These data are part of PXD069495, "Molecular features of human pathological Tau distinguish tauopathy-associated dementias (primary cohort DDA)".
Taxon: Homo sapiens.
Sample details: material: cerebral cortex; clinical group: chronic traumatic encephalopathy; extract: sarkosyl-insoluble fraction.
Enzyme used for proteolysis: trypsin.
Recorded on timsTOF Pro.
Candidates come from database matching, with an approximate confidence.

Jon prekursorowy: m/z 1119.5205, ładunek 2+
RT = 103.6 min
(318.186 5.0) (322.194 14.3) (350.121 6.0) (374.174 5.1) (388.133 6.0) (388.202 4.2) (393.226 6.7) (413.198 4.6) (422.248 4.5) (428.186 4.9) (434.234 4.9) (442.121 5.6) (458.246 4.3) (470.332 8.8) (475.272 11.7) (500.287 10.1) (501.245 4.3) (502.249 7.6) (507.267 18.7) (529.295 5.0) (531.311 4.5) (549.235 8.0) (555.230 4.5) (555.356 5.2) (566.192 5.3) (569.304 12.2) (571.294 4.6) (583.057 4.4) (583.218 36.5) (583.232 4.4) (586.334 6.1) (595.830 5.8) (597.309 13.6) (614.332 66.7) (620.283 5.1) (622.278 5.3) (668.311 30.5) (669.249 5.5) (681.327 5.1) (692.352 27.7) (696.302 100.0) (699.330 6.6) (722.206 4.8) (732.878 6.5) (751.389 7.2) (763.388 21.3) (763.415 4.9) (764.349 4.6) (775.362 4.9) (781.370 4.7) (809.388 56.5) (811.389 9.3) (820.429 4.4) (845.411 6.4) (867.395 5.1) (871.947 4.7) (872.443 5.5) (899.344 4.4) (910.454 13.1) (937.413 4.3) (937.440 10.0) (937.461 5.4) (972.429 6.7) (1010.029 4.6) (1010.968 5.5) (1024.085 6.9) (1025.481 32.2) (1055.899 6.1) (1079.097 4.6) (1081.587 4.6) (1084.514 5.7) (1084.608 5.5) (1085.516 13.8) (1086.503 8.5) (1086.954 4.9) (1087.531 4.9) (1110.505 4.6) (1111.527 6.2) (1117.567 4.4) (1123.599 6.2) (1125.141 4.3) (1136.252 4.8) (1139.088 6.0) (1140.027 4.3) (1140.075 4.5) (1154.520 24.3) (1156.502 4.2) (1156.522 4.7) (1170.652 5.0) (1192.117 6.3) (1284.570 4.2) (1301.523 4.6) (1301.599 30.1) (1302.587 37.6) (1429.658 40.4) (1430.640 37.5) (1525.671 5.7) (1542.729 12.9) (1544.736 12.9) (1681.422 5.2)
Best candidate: FGINC(+47.98)LIQFEDFANANAFR
Assignment confidence: 0.85
Also possible: n/a
Error: +2.4 ppm; Protein's organism: Homo sapiens
Identified fragments:
b3: 318.19
y3: 393.23
y4: 507.27
b5-NH3: 566.19
b5: 583.22
a6: 668.31
y6: 692.35
b6: 696.30
y7: 763.39
b7: 809.39
y8: 910.45
b8: 937.44
y9: 1025.48
b9: 1084.51
prec-H2O^2: 1110.51
y10: 1154.52
y11-NH3: 1284.57
y11: 1301.60
y12: 1429.66
y13: 1542.73